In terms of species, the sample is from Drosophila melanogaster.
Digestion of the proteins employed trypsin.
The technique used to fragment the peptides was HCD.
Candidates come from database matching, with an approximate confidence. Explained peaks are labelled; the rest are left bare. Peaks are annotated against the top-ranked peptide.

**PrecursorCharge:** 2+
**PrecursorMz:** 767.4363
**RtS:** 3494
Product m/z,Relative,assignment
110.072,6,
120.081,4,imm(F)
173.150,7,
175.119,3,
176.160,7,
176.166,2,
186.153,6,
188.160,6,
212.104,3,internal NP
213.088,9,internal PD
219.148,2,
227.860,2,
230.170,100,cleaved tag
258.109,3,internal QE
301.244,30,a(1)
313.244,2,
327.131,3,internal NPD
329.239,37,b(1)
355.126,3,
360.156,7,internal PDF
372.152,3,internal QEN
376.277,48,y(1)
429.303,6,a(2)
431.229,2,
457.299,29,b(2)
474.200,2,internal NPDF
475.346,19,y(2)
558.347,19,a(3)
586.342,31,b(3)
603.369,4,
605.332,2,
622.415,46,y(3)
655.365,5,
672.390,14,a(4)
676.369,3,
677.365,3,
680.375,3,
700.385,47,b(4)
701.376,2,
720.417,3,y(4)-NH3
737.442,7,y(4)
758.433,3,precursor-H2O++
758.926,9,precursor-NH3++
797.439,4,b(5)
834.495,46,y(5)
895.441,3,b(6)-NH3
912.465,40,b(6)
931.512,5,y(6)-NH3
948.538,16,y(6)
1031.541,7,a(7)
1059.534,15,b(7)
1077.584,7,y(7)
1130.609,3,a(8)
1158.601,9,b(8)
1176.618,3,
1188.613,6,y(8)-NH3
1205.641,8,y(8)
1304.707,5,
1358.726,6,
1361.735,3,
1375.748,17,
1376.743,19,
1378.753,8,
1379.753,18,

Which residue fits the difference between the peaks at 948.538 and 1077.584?
A residue mass of 129.043, that of glutamate (E), matches the observed gap of 129.046.

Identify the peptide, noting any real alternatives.
#1 [TMT6plex]-VQENPDFVK[TMT6plex] - 99%

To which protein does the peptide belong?
Thioredoxin reductase-like selenoprotein T homolog CG3887 (SelT, Q9VMV6), residues 190 to 198.

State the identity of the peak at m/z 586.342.
The m/z 586.342 peak is b(3), meaning the first 3 residues (VQE), charge 1+.

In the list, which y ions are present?
y1, y2, y3, y4, y5, y6, y7 and y8.